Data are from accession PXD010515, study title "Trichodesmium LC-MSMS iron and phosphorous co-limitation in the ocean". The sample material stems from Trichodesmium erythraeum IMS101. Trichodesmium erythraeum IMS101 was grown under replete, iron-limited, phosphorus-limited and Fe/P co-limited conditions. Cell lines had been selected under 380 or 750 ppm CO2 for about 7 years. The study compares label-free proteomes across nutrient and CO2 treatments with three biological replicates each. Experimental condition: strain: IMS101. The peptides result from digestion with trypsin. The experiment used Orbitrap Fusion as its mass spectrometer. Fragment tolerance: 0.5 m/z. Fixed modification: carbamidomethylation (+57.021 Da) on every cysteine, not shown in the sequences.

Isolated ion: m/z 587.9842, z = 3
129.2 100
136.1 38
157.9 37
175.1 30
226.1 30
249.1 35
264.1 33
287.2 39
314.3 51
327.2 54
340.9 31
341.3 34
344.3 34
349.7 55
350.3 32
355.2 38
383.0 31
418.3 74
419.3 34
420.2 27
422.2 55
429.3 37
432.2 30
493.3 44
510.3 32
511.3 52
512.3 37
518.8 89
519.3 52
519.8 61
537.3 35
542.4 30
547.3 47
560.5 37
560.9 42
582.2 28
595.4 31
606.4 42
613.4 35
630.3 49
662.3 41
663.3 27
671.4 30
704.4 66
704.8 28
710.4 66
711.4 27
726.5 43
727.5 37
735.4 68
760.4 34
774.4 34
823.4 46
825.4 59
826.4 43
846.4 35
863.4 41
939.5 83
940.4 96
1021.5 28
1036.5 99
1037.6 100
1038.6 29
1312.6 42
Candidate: SKKPTIAPNDYETGIK (prob. 0.98)
Formula: C78H128N20O26 | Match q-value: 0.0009 | Protein: KAP NTPase domain-containing protein (Tery_3770, Q10Y56) | Species: Trichodesmium erythraeum | Neutral mass: 1760.931 Da | Residues the ladder does not order: S1-K3, P4-T5, I6-A7, T13-K16
Marked peaks: y9+ 1036.5, y9++ 518.8, y8+ 939.5, y4+ 418.3, y6+ 710.4, y7+ 825.4, y5+ 547.3, b7+ 726.5, imm. Y 136.1, b3+ 344.3, b5+ 542.4, p-H2O+++ 582.2, y6+ isotope 711.4